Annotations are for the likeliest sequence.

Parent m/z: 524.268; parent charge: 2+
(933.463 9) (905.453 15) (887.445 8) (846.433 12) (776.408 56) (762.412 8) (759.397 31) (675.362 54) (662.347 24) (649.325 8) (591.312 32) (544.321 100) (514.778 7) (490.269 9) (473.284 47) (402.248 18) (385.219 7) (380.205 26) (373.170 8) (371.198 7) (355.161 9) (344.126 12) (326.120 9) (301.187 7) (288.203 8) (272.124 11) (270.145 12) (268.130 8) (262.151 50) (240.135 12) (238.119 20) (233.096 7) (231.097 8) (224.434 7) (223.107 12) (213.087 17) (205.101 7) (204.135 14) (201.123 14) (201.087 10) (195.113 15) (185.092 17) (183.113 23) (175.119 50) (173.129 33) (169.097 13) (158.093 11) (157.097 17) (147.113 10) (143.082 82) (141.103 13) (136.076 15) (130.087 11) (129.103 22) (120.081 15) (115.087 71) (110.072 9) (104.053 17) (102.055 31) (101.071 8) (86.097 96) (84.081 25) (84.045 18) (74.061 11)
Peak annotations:
74.061 imm. T
84.045 imm. E-H2O
86.097 imm. L/I
102.055 imm. E
104.053 imm. M
115.087 a2
143.082 b2
158.093 y1-NH3
175.119 y1
201.087 int AE
205.101 int TM-CO
213.087 int ET-H2O
231.097 int ET
233.096 int TM
272.124 b3
288.203 y2
355.161 b4-H2O
373.170 b4
385.219 y3-NH3
402.248 y3
473.284 y4
544.321 y5
675.362 y6
776.408 y7
887.445 y8-H2O
905.453 y8
Best hit: AAETMAANLR - secure
Modified residues: none | Calculated monoisotopic mass: 1046.5179 Da | Bond coverage: 8 of 9 | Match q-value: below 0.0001 | Neutral mass: 1046.521 Da

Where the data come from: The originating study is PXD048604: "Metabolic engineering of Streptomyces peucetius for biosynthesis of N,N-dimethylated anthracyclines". Organism(s): Streptomyces peucetius subsp. caesius. The protease used was trypsin. Note that the data were acquired on Q Exactive HF with HCD fragmentation.